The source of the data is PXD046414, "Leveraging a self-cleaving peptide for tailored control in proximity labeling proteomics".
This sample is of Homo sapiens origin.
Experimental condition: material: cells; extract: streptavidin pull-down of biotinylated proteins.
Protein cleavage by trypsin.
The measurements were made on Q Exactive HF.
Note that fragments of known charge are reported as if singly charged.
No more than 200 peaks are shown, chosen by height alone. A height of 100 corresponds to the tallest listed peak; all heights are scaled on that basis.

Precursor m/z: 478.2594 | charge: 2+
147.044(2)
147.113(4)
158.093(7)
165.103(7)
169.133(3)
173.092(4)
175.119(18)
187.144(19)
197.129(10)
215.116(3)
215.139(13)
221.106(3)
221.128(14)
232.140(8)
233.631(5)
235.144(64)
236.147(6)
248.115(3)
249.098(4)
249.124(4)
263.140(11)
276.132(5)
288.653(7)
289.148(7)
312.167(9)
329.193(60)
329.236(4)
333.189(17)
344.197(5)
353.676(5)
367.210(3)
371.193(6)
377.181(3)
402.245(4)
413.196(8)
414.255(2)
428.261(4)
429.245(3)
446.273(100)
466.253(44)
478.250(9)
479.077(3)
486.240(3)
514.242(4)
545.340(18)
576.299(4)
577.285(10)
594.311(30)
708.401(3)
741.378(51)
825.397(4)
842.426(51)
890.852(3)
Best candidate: ITFQHPGR [very strong, 99%]
Mods: none; Chemical formula: C43H66N14O11; Theoretical neutral mass: 954.5035 Da; Error: +0.7 ppm; Explained intensity: 57%; Bond coverage: 7 of 7; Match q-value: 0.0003; Species: Homo sapiens; Neutral mass: 954.504 Da
Ion assignments:
mz,ion
158.093,y(1)-17
175.119,y(1)
187.144,a(2)
197.129,b(2)-18
215.116,y(2)-17
215.139,b(2)
221.128,internal TF-28
232.140,y(2)
233.631,y(4)(2+)
249.124,internal TF
276.132,internal FQ
289.148,y(5)-17(2+)
312.167,y(3)-17
329.193,y(3)
344.197,b(3)-18
371.193,y(6)(2+)
377.181,internal TFQ
413.196,internal FQH
466.253,y(4)
514.242,internal TFQH
577.285,y(5)-17
594.311,y(5)
741.378,y(6)
825.397,y(7)-17
842.426,y(7)